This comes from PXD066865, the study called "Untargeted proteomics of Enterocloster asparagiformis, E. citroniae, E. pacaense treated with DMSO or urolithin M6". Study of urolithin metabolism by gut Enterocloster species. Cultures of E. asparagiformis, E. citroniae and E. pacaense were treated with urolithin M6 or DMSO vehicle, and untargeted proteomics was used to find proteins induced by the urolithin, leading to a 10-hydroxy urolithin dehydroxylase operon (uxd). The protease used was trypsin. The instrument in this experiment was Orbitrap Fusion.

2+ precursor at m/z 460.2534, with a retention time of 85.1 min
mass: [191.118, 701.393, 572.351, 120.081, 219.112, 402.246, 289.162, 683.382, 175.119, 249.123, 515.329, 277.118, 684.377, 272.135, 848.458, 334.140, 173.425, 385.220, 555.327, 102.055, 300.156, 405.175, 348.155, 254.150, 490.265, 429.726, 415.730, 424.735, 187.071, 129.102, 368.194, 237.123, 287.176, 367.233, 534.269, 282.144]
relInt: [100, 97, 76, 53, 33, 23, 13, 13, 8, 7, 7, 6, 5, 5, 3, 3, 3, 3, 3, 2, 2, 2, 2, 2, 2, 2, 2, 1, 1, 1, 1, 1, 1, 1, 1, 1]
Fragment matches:
y1: 175.119
y2: 289.162
y3: 402.246
y4: 515.329
y5: 572.351
y6: 701.393
y7: 848.458
y7²⁺: 424.735
b2: 219.112
b3: 348.155
b4: 405.175
y2-NH3: 272.135
y3-NH3: 385.220
y5-NH3: 555.327
y6-H2O: 683.382
y7-H2O²⁺: 415.730
a2: 191.118
int. EG: 187.071
int. FE-CO: 249.123
int. FE: 277.118
int. EGL-H2O: 282.144
int. EGL: 300.156
int. FEG: 334.140
imm. E: 102.055
imm. F: 120.081
Putative IDs:
- AFEGLLNR (99%)
PTMs: none; Elemental formula: C41H66N12O12; Monoisotopic mass: 918.4923 Da; Precursor error: -0.1 ppm; Share of listed intensity explained: 96%; Protein: NADH peroxidase (ABID13_001889, A0A3E2VDV0); Species: Enterocloster citroniae; Precursor neutral mass: 918.492 Da; Residues the ladder does not order: none